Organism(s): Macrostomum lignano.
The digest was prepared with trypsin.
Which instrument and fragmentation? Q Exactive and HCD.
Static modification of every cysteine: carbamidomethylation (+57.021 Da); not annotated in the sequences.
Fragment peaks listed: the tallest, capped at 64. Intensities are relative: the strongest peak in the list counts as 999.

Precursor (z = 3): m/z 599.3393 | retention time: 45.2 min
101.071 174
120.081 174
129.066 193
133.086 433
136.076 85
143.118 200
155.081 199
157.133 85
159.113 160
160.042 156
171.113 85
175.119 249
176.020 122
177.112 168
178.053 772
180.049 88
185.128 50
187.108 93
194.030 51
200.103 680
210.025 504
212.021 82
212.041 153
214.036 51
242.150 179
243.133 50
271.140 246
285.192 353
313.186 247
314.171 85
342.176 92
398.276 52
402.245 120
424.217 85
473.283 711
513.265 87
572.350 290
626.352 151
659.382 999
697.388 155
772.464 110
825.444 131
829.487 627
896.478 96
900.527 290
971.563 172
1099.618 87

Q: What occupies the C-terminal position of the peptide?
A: R, arginine.

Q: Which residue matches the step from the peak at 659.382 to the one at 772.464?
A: Taking the difference yields 113.082, in agreement with leucine or isoleucine (L/I), residue mass 113.084.

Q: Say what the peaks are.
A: y1 at 175.119 | y3 at 402.245 | y4 at 473.283 | y5 at 572.350 | y6 at 659.382 | y7 at 772.464 | y8 at 829.487 | y9 at 900.527 | y10 at 971.563 | y11 at 1099.618 | b2 at 129.066 | b3 at 200.103 | b4 at 313.186 | b7 at 626.352 | b8 at 697.388 | b9 at 825.444 | b10 at 896.478 | a2 at 101.071 | a4 at 285.192 | int(GL-CO) at 143.118 | int(AI-CO) at 157.133 | int(SV-CO) at 159.113 | int(GL) at 171.113 | int(AI) at 185.128 | int(SV) at 187.108 | int(GAI) at 242.150 | int(LE) at 243.133 | int(AAQ) at 271.140 | int(LEA) at 314.171 | int(AAQA) at 342.176

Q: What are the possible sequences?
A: AGAILEAAQAAGLSVANLR
Est. probability: 99%
Lower-ranked matches: n/a

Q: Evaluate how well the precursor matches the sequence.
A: Calculation gives m/z 599.3390, hence an error of +0.5 ppm.

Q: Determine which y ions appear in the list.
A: y1, y3, y4, y5, y6, y7, y8, y9, y10 and y11.

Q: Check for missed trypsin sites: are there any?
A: No missed sites.

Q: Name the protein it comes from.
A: DM10 domain-containing protein (A0A1I8GUN8), residues 188 to 206 (shared; other genes: 4).